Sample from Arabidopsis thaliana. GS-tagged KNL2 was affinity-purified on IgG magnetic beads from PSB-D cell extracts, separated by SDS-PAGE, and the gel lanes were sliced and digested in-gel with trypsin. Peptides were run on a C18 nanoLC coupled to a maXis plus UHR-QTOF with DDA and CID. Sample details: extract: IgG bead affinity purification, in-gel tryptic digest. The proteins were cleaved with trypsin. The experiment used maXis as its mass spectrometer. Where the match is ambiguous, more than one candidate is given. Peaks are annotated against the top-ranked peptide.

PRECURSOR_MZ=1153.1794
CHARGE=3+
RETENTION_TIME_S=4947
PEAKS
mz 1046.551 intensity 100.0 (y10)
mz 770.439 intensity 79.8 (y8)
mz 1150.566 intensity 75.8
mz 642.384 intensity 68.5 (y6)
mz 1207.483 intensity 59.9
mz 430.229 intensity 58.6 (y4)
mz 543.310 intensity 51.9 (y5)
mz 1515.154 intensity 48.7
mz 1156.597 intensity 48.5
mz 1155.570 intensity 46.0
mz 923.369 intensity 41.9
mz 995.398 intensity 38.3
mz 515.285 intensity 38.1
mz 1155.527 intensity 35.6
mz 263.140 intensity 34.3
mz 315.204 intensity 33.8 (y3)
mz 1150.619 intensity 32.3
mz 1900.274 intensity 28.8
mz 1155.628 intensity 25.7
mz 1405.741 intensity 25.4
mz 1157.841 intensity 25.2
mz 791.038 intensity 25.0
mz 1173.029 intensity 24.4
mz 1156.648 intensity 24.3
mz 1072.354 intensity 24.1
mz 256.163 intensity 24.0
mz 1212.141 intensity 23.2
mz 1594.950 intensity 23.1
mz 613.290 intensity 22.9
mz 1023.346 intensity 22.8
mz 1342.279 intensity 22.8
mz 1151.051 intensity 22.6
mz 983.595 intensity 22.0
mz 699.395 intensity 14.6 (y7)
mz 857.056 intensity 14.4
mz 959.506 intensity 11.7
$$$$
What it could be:
  IMFSDWENGYNAM(+15.99)TDTYENLFEAGVIDPAK | 35%
  IM(+15.99)FSDWENGYNAMTDTYENLFEAGVIDPAK | 25%
  something unlisted | 40%
These differ only in where the modification sits.